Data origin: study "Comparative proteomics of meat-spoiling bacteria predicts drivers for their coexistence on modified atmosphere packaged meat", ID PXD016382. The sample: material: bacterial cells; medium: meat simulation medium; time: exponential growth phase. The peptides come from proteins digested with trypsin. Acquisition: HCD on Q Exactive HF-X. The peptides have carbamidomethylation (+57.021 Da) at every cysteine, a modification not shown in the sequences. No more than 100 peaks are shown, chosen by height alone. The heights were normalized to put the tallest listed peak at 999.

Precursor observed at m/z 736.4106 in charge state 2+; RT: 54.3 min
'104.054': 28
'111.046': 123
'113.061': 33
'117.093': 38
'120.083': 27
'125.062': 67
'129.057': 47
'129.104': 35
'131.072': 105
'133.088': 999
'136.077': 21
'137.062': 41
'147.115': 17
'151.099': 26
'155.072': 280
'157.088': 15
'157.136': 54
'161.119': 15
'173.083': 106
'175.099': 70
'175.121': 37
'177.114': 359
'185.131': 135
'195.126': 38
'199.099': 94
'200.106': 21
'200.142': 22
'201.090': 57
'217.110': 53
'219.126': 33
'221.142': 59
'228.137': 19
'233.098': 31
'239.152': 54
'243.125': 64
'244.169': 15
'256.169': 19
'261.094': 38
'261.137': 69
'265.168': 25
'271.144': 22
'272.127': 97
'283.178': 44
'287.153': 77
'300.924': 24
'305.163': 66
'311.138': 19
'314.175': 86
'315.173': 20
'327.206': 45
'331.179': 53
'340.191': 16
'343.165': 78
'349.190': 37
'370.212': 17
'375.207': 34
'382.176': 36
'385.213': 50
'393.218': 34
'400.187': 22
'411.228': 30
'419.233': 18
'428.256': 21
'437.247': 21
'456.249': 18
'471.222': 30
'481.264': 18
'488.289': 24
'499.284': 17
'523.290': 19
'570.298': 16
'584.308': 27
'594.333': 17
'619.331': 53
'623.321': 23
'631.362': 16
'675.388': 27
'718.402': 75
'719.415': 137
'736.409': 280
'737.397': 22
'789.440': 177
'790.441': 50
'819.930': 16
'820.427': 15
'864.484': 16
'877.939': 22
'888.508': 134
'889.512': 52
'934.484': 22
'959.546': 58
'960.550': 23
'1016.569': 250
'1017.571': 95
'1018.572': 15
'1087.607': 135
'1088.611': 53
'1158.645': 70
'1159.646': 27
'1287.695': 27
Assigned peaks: y1 +R at 175.121, y4 +ALE at 488.289, y5 +M at 619.331, y6 +V at 718.402, y7 +A at 789.440, y8 +V at 888.508, y9 +A at 959.546, y10 +G at 1016.569, y11 +A at 1087.607, y12 +A at 1158.645, y13 +E at 1287.695, b2 +IA at 185.131, b3 +E at 314.175, b4 +A at 385.213, b5 +A at 456.249, b7 +GA at 584.308, a2 at 157.136, a5 at 428.256, prec(2+) at 736.409, int AAG at 200.106, int GAV at 228.137, int AAGA at 271.144, int AEA at 272.127, int AEAA at 343.165, immonium M at 104.054, y7 iso1 at 790.441, y8 iso1 at 889.512, y9 iso1 at 960.550, y10 iso1 at 1017.571, y10 iso2 at 1018.572, y11 iso1 at 1088.611, y12 iso1 at 1159.646
Best match: IAEAAGAVAVMALER
Match probability: 99%
Formula: C63H110N18O20S | Monoisotopic mass: 1470.7864 Da | Precursor error: +13.7 ppm | Share of listed intensity explained: 36% | Cleavages seen: 11 of 14 | Observed mass: 1470.807 Da